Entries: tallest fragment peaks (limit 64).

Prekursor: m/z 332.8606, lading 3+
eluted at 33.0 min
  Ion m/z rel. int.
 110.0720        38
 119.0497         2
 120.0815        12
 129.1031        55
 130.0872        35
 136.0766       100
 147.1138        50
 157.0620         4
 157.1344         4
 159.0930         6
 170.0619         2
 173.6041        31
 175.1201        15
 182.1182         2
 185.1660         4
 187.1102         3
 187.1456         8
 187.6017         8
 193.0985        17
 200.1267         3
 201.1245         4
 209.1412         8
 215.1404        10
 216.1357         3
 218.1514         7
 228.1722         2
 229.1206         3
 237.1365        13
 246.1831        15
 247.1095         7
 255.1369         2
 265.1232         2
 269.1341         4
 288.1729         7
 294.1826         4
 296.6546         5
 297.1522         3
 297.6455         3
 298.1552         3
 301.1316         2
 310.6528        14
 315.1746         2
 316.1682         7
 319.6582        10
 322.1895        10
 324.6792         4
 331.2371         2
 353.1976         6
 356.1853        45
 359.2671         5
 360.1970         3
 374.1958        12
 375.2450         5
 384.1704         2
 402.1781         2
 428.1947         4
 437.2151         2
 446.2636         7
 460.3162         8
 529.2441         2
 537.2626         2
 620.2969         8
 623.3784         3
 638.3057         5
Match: HVHYTLVK
Posterior probability: 99%
PTMs: none
Formula: C47H73N13O11
Mass error: +4.7 ppm
Bonds covered: 6 of 7
Organism: Bombyx mori
Ion assignments:
imm H: 110.0720
y(1)-18: 129.1031
y(1)-17: 130.0872
imm Y: 136.0766
y(1): 147.1138
internal-TL-28: 187.1456
b(3)(2+): 187.6017
a(2): 209.1412
internal-TL: 215.1404
y(2)-18: 228.1722
b(2): 237.1365
y(2): 246.1831
b(4)(2+): 269.1341
internal-HY: 301.1316
b(5)-18(2+): 310.6528
b(5)(2+): 319.6582
b(3)-18: 356.1853
y(3): 359.2671
b(3): 374.1958
internal-HYT-18: 384.1704
internal-HYT: 402.1781
y(4): 460.3162
b(4): 537.2626
b(5)-18: 620.2969
y(5): 623.3784
b(5): 638.3057

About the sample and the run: The specimen is from Bombyx mori. Protein digestion was performed with trypsin. The spectra come from Orbitrap Exploris 480, and fragmentation was by HCD.